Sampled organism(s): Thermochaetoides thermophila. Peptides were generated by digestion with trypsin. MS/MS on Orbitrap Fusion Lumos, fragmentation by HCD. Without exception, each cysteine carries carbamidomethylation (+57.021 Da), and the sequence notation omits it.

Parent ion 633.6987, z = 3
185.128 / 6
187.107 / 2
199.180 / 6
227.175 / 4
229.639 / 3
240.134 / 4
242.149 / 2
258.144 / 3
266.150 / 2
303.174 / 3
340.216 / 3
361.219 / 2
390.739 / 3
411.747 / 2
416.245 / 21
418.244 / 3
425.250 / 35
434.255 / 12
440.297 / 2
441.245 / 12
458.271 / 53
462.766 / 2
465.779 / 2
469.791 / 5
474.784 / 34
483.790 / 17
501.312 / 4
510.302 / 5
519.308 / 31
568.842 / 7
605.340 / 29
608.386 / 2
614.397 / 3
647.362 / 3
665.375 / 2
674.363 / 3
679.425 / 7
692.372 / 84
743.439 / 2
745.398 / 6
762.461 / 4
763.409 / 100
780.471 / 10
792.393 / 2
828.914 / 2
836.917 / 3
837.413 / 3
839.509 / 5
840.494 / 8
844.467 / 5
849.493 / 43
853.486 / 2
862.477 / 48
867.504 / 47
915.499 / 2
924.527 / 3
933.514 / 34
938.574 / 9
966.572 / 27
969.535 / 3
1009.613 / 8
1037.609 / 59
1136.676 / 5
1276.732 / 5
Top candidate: LAVRPAATSVAVASFPSVR (0.99)
Modified residues: none | Precursor mass error: +0.3 ppm | Explained intensity: 90% | Bond coverage: 13 of 18 | Protein: D-lactate dehydrogenase (cytochrome) (CTHT_0073400, G0SHU4) | Residues: 353-371 | Species: Chaetomium thermophilum | Order not shown by the fragments: L1-A2, V3-R4, P5-A6, S17-R19
Fragment assignments:
185.128 / 6 <b2>
187.107 / 2 <int. SV>
199.180 / 6 <unknown>
227.175 / 4 <unknown>
229.639 / 3 <y4 2+>
240.134 / 4 <int. PAA>
242.149 / 2 <int. AVA>
258.144 / 3 <int. SVA>
266.150 / 2 <unknown>
303.174 / 3 <y5 2+>
340.216 / 3 <b7 2+>
361.219 / 2 <y3>
390.739 / 3 <b8 2+>
411.747 / 2 <unknown>
416.245 / 21 <unknown>
418.244 / 3 <unknown>
425.250 / 35 <b9-H2O 2+>
434.255 / 12 <b9 2+>
440.297 / 2 <b4>
441.245 / 12 <y4-NH3>
458.271 / 53 <y4>
462.766 / 2 <unknown>
465.779 / 2 <unknown>
469.791 / 5 <unknown>
474.784 / 34 <b10-H2O 2+>
483.790 / 17 <b10 2+>
501.312 / 4 <unknown>
510.302 / 5 <b11-H2O 2+>
519.308 / 31 <b11 2+>
568.842 / 7 <b12 2+>
605.340 / 29 <y5>
608.386 / 2 <b6>
614.397 / 3 <unknown>
647.362 / 3 <unknown>
665.375 / 2 <unknown>
674.363 / 3 <y6-H2O>
679.425 / 7 <b7>
692.372 / 84 <y6>
743.439 / 2 <unknown>
745.398 / 6 <y7-H2O>
762.461 / 4 <b8-H2O>
763.409 / 100 <y7>
780.471 / 10 <b8>
792.393 / 2 <unknown>
828.914 / 2 <unknown>
836.917 / 3 <unknown>
837.413 / 3 <unknown>
839.509 / 5 <a9>
840.494 / 8 <unknown>
844.467 / 5 <y8-H2O>
849.493 / 43 <b9-H2O>
853.486 / 2 <unknown>
862.477 / 48 <y8>
867.504 / 47 <b9>
915.499 / 2 <y9-H2O>
924.527 / 3 <unknown>
933.514 / 34 <y9>
938.574 / 9 <a10>
966.572 / 27 <b10>
969.535 / 3 <unknown>
1009.613 / 8 <a11>
1037.609 / 59 <b11>
1136.676 / 5 <b12>
1276.732 / 5 <b14-H2O>